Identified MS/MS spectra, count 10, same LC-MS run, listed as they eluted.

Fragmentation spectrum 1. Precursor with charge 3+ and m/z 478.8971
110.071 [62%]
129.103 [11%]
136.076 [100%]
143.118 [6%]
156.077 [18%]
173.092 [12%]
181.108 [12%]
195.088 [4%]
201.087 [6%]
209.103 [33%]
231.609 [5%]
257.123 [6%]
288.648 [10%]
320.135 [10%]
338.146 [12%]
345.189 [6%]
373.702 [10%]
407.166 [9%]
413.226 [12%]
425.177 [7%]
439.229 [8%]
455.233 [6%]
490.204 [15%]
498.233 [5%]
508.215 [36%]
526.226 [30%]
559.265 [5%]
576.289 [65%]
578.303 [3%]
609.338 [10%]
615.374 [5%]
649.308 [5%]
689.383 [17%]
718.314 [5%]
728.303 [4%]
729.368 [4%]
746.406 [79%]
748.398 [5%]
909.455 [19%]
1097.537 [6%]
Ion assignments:
m/z 136.076: Y immonium
m/z 576.289: y4
m/z 110.071: H immonium
m/z 508.215: b5-H2O
m/z 209.103: b2
m/z 526.226: b5
m/z 909.455: y7
m/z 156.077: y1
m/z 173.092: int AE-CO
m/z 413.226: y3
m/z 338.146: b3
m/z 181.108: a2
m/z 320.135: b3-H2O
m/z 373.702: y6²⁺
m/z 288.648: y4²⁺
m/z 407.166: b4-H2O
m/z 425.177: b4
m/z 455.233: y7²⁺
m/z 345.189: y5²⁺
m/z 201.087: int AE
m/z 257.123: y2
m/z 1097.537: y9
m/z 649.308: y11²⁺
m/z 498.233: a5
m/z 559.265: y4-NH3
m/z 729.368: y6-NH3
m/z 728.303: b7-H2O
Possible peptides:
1) HAESTYGLYRTH (confidence 0.99)
Theoretical neutral mass: 1433.6688 Da; Share of listed intensity explained: 75%; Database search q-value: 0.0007; Organism: Homo sapiens

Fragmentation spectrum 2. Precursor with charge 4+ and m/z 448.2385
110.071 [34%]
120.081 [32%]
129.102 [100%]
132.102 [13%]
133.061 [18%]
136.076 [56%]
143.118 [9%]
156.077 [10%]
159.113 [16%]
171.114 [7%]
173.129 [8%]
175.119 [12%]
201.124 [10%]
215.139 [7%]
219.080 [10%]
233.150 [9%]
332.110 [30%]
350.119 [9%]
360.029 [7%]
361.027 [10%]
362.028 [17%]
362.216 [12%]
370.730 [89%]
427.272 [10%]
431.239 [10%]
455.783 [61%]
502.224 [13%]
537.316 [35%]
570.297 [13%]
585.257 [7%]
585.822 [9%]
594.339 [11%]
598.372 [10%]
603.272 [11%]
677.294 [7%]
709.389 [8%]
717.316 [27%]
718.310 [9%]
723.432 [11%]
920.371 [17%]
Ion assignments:
m/z 370.730: y6²⁺
m/z 455.783: y8²⁺
m/z 136.076: Y immonium
m/z 537.316: y9²⁺
m/z 717.316: b6
m/z 920.371: b8-NH3
m/z 502.224: b4
m/z 175.119: y1
m/z 362.216: y6-NH3²⁺
m/z 594.339: y10²⁺
m/z 603.272: b5
m/z 723.432: y6-NH3
m/z 427.272: y7²⁺
m/z 585.822: y10-NH3²⁺
m/z 143.118: int GI-CO
m/z 709.389: y12²⁺
m/z 585.257: b5-H2O
m/z 215.139: y5³⁺
m/z 171.114: int GI
Possible peptides:
1) TRDETNYGIPQRALR (confidence 0.99)
Theoretical neutral mass: 1788.9231 Da; Share of listed intensity explained: 52%; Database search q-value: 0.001; Organism: Homo sapiens

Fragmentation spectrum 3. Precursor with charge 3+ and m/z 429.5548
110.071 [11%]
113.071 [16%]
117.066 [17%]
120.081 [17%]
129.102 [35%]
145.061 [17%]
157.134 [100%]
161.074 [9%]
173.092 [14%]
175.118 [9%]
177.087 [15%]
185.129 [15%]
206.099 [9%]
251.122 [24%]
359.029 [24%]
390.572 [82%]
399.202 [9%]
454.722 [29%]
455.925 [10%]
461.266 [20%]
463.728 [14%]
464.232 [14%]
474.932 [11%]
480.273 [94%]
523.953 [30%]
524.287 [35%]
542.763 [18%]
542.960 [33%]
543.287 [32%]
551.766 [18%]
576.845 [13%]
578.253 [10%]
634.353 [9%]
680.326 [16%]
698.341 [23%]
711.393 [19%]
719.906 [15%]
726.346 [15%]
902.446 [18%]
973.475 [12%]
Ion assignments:
m/z 157.134: a2
m/z 542.763: y10-H2O²⁺
m/z 551.766: y10²⁺
m/z 902.446: y8
m/z 120.081: F immonium
m/z 177.087: y2
m/z 185.129: b2
m/z 973.475: y9
m/z 110.071: H immonium
Possible peptides:
1) AIEAGFRHIDSA (confidence 0.90)
Theoretical neutral mass: 1285.6415 Da; Share of listed intensity explained: 24%; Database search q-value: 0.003

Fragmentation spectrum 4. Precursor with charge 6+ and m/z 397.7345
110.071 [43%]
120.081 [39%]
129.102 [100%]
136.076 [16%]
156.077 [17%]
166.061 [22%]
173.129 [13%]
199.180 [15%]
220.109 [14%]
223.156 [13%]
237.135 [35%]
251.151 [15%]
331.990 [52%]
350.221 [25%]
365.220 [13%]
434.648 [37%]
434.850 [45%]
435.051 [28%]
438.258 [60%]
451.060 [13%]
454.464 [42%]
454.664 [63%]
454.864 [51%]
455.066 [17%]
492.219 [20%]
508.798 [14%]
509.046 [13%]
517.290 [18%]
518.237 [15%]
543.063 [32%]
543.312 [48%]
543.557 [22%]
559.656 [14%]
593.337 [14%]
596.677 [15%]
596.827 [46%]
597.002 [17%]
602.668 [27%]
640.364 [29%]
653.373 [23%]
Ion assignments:
m/z 596.827: y10²⁺
m/z 110.071: H immonium
m/z 640.364: y16³⁺
m/z 602.668: y15³⁺
m/z 350.221: b3
m/z 653.373: y11²⁺
m/z 492.219: y4
m/z 559.656: y14³⁺
Possible peptides:
1) IVHIIEKDKITTRTLKARMD (confidence 0.90)
Theoretical neutral mass: 2380.3624 Da; Share of listed intensity explained: 20%; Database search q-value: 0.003; Organism: Homo sapiens

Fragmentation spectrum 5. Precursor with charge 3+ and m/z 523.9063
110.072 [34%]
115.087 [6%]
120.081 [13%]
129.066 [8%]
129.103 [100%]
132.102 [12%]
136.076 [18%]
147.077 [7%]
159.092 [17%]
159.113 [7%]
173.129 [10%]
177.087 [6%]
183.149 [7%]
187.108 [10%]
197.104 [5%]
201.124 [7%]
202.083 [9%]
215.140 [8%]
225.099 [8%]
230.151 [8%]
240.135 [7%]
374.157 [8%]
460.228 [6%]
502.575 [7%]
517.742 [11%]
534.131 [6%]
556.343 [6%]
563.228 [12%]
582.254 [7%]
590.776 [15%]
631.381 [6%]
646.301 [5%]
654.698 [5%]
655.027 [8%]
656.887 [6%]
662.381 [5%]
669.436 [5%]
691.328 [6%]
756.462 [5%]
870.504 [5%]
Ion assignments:
m/z 132.102: y1
m/z 517.742: b9²⁺
m/z 215.140: y2-CH4SO
m/z 502.575: precursor-CH4SO³⁺
m/z 582.254: b10²⁺
m/z 691.328: b6
m/z 460.228: b8²⁺
m/z 197.104: b2-NH3
m/z 646.301: b11²⁺
Possible peptides:
1) GRMSMKEVDEQM[Oxidation]L (confidence 0.90)
Theoretical neutral mass: 1568.6997 Da; Share of listed intensity explained: 15%; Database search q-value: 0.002

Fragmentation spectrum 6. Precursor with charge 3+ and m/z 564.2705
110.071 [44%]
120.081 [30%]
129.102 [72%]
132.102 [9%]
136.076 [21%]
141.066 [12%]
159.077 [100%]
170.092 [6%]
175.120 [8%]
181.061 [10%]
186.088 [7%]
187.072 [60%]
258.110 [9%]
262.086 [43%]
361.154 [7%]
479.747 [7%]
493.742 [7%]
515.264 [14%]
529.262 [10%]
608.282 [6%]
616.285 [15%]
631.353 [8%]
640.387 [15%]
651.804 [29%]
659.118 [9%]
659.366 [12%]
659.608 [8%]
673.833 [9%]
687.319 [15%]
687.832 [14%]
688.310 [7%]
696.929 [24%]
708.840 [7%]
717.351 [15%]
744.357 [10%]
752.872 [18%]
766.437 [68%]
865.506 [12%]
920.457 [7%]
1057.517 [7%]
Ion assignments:
m/z 159.077: a2
m/z 187.072: b2
m/z 110.071: H immonium
m/z 136.076: Y immonium
m/z 752.872: y13²⁺
m/z 717.351: y12²⁺
m/z 744.357: y13-NH3²⁺
m/z 132.102: y1
m/z 258.110: b3
m/z 673.833: y11²⁺
m/z 708.840: y12-NH3²⁺
Possible peptides:
1) DAASYQRLNSHMNAL (confidence 0.90)
Theoretical neutral mass: 1689.7893 Da; Share of listed intensity explained: 38%; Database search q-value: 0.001; Organism: Homo sapiens

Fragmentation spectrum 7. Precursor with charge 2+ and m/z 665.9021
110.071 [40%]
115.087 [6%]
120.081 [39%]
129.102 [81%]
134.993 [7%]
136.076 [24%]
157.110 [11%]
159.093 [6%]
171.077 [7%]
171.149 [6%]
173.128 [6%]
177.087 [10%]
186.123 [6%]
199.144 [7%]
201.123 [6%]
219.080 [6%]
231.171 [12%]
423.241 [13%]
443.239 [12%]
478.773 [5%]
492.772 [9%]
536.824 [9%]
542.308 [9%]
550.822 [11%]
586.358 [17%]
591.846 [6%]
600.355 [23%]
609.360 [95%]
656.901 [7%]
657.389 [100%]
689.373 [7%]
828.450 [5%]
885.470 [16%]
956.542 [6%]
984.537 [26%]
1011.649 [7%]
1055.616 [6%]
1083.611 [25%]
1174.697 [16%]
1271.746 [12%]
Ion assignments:
m/z 657.389: precursor-NH3²⁺
m/z 984.537: b8-NH3
m/z 1083.611: b9-NH3
m/z 136.076: Y immonium
m/z 600.355: b10²⁺
m/z 885.470: b7-NH3
m/z 1174.697: y10
m/z 423.241: b6²⁺
m/z 443.239: b7-NH3²⁺
m/z 231.171: y2
m/z 550.822: b9²⁺
m/z 492.772: b8-NH3²⁺
m/z 542.308: b9-NH3²⁺
m/z 656.901: precursor-H2O²⁺
m/z 199.144: int VV
m/z 689.373: b5
m/z 591.846: b10-NH3²⁺
m/z 171.149: int VV-CO
m/z 828.450: b6-NH3
Possible peptides:
1) RYQLQRGVVVL (confidence 0.99)
Theoretical neutral mass: 1329.7881 Da; Share of listed intensity explained: 46%; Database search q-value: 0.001

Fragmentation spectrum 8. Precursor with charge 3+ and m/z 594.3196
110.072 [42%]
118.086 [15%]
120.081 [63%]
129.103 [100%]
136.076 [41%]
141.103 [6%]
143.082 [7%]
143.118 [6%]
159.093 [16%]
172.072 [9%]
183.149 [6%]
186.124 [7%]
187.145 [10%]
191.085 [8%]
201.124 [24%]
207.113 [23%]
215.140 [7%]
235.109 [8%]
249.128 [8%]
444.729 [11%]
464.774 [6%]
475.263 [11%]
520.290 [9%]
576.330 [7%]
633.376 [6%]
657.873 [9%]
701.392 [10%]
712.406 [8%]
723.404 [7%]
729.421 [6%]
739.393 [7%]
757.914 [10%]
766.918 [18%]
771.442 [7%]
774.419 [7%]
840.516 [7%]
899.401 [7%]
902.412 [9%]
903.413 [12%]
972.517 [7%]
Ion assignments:
m/z 136.076: Y immonium
m/z 766.918: b13²⁺
m/z 118.086: y1
m/z 757.914: b13-H2O²⁺
m/z 657.873: b11²⁺
m/z 249.128: y2
m/z 712.406: b6
m/z 723.404: b12²⁺
m/z 840.516: b7
Possible peptides:
1) KEGRQIKPYTLMSMV (confidence 0.90)
Theoretical neutral mass: 1779.9375 Da; Share of listed intensity explained: 21%; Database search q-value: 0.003; Organism: Homo sapiens

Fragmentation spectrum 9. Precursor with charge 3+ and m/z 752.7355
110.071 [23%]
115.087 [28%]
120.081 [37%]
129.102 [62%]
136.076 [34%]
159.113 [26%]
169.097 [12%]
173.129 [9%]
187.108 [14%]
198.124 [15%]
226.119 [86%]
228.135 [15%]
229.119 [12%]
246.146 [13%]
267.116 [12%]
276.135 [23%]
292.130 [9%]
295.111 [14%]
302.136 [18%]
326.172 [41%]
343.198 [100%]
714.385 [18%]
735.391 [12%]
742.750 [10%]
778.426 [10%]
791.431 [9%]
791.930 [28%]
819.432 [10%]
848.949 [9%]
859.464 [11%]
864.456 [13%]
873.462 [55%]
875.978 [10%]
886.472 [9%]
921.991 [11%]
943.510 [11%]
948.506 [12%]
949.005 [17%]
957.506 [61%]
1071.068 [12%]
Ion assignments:
m/z 343.198: y3
m/z 226.119: int PQ
m/z 957.506: b17²⁺
m/z 873.462: b15²⁺
m/z 326.172: y3-NH3
m/z 120.081: F immonium
m/z 136.076: Y immonium
m/z 791.930: b14²⁺
m/z 159.113: a2
m/z 302.136: b3
m/z 949.005: b17-H2O²⁺ M+1
m/z 198.124: int PQ-CO
m/z 228.135: y2-H2O
m/z 187.108: b2
m/z 864.456: b15-H2O²⁺
m/z 246.146: y2
m/z 948.506: b17-H2O²⁺
m/z 735.391: b13²⁺
m/z 229.119: y2-NH3
m/z 169.097: b2-H2O
m/z 921.991: b16²⁺
Possible peptides:
1) SVDYGKKSKLEFSIYPAPQV (confidence 0.90)
Theoretical neutral mass: 2255.1838 Da; Share of listed intensity explained: 68%; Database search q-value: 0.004

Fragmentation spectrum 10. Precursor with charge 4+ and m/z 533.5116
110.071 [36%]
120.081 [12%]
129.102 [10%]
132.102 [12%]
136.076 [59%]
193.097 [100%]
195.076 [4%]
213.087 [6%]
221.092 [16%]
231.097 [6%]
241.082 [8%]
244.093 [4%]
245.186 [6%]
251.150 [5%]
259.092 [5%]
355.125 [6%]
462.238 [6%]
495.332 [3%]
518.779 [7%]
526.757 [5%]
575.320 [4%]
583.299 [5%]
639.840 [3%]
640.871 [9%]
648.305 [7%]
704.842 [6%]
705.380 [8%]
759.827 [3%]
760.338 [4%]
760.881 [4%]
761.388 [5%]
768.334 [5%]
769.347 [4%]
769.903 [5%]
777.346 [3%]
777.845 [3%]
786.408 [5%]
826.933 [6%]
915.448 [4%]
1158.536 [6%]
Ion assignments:
m/z 193.097: a2
m/z 136.076: Y immonium
m/z 110.071: H immonium
m/z 221.092: b2
m/z 132.102: y1
m/z 120.081: F immonium
m/z 640.871: y10²⁺
m/z 705.380: y11²⁺
m/z 241.082: int EE-H2O
m/z 231.097: int EE-CO
m/z 245.186: y2
m/z 826.933: y13²⁺
m/z 761.388: y12-NH3²⁺
m/z 259.092: int EE
m/z 251.150: int HL
m/z 769.903: y12²⁺
m/z 244.093: int EN
m/z 495.332: y4
Possible peptides:
1) GYEENEEFLRTMHHLLL (confidence 0.99)
Theoretical neutral mass: 2130.0204 Da; Share of listed intensity explained: 73%; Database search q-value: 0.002; Organism: Homo sapiens

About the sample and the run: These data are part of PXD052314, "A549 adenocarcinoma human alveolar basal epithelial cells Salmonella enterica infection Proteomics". The study's record names Escherichia coli and Homo sapiens. The sample: strain: A549; material: cells. No enzymatic digestion preceded the measurement of these peptides. Fragmentation: HCD; instrument: Orbitrap Exploris 480.